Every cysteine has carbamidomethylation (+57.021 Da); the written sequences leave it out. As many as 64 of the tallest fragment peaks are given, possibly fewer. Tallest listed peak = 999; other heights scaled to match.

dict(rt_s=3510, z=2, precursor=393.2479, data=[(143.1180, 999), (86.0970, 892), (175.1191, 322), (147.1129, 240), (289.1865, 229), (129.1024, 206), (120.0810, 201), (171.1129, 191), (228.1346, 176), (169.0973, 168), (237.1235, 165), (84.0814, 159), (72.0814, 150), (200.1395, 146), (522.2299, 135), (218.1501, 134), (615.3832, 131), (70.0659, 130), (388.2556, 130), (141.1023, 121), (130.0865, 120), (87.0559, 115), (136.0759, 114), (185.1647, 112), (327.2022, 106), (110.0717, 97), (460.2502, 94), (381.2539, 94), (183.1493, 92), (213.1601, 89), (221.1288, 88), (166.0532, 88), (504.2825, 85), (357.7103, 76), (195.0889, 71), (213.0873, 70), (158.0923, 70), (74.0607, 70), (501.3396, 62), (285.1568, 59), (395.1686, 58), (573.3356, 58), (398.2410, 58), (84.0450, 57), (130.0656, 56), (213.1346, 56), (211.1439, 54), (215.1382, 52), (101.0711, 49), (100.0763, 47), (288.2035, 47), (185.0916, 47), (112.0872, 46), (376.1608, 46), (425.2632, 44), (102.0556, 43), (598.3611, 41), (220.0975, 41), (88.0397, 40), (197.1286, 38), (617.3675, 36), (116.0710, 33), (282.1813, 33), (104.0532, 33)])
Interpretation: GLNLVAAK
How sure: secure, 99%
Other candidates: none in contention
Elemental formula: C35H64N10O10
Monoisotopic mass: 784.4807 Da
Precursor mass error: +0.7 ppm
Intensity explained: 57%
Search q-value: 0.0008
Protein match: Probable arginine kinase ZC434.8 (ZC434.8, Q27535)
Protein's organism: Caenorhabditis elegans
Measured neutral mass: 784.481 Da
Annotated peaks: 72.08 [V immonium], 84.08 [K-NH3 immonium], 86.10 [L/I immonium], 87.06 [N immonium], 129.10 [y1-H2O], 130.09 [y1-NH3], 143.12 [a2], 147.11 [y1], 171.11 [b2], 185.16 [internal LV-CO], 200.14 [y2-H2O], 213.16 [internal LV], 218.15 [y2], 228.13 [internal LN], 285.16 [b3], 289.19 [y3], 327.20 [internal NLV], 388.26 [y4], 398.24 [b4], 501.34 [y5], 598.36 [y6-NH3], 615.38 [y6]

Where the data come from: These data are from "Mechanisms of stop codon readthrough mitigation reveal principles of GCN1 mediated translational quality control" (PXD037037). The study's record names Caenorhabditis elegans and Homo sapiens. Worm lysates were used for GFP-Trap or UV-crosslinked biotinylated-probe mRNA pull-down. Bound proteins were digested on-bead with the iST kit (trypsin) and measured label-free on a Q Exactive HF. For digestion, trypsin was used. The mass spectrometer used was Q Exactive HF, with HCD as the fragmentation method.